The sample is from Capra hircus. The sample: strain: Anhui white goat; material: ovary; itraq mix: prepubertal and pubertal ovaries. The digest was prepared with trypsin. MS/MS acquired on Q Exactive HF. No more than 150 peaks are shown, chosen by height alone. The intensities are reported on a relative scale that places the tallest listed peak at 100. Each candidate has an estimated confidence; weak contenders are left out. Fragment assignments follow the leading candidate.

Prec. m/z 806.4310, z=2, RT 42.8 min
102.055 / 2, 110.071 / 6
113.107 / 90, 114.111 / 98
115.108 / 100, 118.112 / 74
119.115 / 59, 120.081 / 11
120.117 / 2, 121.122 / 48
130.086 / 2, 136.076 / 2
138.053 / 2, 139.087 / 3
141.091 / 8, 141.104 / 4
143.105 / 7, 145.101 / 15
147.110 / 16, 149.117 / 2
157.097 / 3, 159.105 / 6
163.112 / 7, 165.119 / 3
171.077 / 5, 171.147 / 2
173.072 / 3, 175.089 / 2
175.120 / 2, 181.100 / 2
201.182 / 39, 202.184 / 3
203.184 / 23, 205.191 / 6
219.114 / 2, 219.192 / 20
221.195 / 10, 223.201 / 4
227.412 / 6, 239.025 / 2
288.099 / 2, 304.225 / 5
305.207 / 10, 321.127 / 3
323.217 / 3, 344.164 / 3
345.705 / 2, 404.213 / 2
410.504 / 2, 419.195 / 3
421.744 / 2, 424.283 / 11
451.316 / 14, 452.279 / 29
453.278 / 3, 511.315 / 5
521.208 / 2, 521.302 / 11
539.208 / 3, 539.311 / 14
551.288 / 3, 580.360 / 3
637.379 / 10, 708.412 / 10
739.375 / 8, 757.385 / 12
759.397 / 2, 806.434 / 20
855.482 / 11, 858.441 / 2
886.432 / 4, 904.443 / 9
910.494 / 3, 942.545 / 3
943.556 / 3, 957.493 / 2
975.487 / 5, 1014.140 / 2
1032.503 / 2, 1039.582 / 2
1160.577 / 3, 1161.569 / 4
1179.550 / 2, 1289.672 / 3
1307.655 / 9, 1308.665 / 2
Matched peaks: 102.06 = imm(E), 113.11 = reporter ion, 114.11 = reporter ion, 115.11 = reporter ion, 118.11 = reporter ion, 119.12 = reporter ion, 120.12 = reporter ion, 121.12 = reporter ion, 424.28 = a_1, 451.32 = y_1, 452.28 = b_1, 453.28 = b_1 13C, 511.32 = a_2, 521.30 = b_2-H2O, 539.31 = b_2, 580.36 = y_2, 708.41 = y_3, 739.38 = b_4-H2O, 757.39 = b_4, 806.43 = parent²⁺, 855.48 = y_4, 886.43 = b_5-H2O, 904.44 = b_5, 1032.50 = b_6, 1160.58 = y_7, 1161.57 = b_7
Potential peptides:
1. [iTRAQ8plex]-FSAM[Oxidation]FQEK[iTRAQ8plex] (very strong)
Molecular formula: C59[13C]14H114N16[15N]2O20S | Calculated mass: 1610.8588 Da | Mass error: -7.0 ppm | Measured neutral mass: 1610.847 Da | Order not shown by the fragments: A3-M4